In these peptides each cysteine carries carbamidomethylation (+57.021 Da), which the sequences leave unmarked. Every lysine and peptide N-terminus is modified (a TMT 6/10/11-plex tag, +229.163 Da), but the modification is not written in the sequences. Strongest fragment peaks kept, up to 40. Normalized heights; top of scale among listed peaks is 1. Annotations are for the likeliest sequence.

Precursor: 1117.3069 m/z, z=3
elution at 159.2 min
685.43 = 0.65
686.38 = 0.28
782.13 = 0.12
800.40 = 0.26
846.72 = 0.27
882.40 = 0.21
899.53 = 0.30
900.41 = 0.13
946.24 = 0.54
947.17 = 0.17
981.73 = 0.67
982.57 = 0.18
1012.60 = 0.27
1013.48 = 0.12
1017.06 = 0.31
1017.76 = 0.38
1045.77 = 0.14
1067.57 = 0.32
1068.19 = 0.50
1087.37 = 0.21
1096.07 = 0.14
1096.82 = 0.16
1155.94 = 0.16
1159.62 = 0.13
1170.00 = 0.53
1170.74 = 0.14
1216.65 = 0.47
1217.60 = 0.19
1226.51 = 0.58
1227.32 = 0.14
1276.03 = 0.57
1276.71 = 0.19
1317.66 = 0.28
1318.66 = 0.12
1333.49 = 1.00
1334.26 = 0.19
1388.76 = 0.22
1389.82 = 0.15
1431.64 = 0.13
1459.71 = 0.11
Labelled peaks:
y6	685.43
y7	800.40
y8	899.53
y9	1012.60
y10	1159.62
y11	1216.65
y12	1317.66
y13	1388.76
y14	1459.71
b13 2+	782.13
b14 2+	846.72
b16 2+	946.24
b17 2+	981.73
b18 2+	1017.06
b19 2+	1067.57
b20 2+	1096.07
b21 2+	1170.00
b22 2+	1226.51
b23 2+	1276.03
b24 2+	1333.49
b26 2+	1431.64
b20-H2O 2+	1087.37
b15 2+ or y8-NH3	882.40
y6 isotope	686.38
y8 isotope	900.41
y9 isotope	1013.48
y11 isotope	1217.60
y12 isotope	1318.66
y13 isotope	1389.82
Call: IGLVRPGTALELLEAQAATGFIVDPVSNLR
How sure: 0.90
Formula: C148[13C]4H254N39[15N]O44; Theoretical neutral mass: 3348.8972 Da; Mass error: +0.5 ppm; Share of listed intensity explained: 80%; Neutral mass: 3348.899 Da; Order not fixed by the main ion series: I1-L13, A15-Q16, P25-V26, S27-R30

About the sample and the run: Sample organism: Homo sapiens. Conditions of this sample: fraction: 5. Protease for the digest: trypsin. Recorded with CID fragmentation (instrument: Orbitrap Fusion Lumos). Fragment m/z values are accurate only to about 0.5.